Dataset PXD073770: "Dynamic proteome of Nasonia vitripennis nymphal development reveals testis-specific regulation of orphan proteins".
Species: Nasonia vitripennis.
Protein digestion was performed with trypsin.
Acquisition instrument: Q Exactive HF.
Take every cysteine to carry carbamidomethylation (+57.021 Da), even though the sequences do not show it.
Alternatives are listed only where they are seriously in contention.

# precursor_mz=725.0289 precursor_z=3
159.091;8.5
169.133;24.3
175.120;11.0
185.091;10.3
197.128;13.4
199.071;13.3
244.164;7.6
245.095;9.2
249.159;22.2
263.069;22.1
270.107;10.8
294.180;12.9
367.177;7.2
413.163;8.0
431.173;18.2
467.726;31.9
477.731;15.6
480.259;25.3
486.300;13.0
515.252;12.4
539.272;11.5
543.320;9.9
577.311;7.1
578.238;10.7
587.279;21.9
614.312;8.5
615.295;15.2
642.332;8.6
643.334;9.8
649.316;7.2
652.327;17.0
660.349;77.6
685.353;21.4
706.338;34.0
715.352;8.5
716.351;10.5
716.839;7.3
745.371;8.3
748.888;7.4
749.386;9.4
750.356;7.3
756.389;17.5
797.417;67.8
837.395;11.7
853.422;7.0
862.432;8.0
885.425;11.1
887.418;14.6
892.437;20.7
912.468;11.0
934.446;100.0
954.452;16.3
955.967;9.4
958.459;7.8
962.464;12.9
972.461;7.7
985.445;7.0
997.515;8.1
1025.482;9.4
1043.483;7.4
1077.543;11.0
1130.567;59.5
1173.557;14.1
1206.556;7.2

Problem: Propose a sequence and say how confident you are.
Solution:
- [Acetyl]-AEKATAAAESAPVPSTSGSSSPK [very high]

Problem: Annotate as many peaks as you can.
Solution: 934.446 y10, 1130.567 y12, 467.726 y10 2+, 685.353 b7, 756.389 b8, 954.452 b10-H2O, 477.731 b10-H2O 2+, 294.180 internal PVP, 837.395 y9, 885.425 b9, 1025.482 b11-H2O, 614.312 b6, 972.461 b10, 244.164 y2, 1043.483 b11, 750.356 y8, 367.177 y8-NH3 2+, 649.316 y7

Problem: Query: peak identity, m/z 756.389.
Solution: mz=756.389; ion=b8; description=the first 8 residues (AEKATAAA), charge 1+

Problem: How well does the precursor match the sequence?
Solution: The deviation from the calculated m/z of 725.0255 is +4.7 ppm.

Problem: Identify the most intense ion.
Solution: The signal at m/z 934.446 corresponds to y10, namely the last 10 residues (PSTSGSSSPK), charge 1+.

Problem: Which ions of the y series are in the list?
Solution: y2, y7, y8, y9, y10 and y12.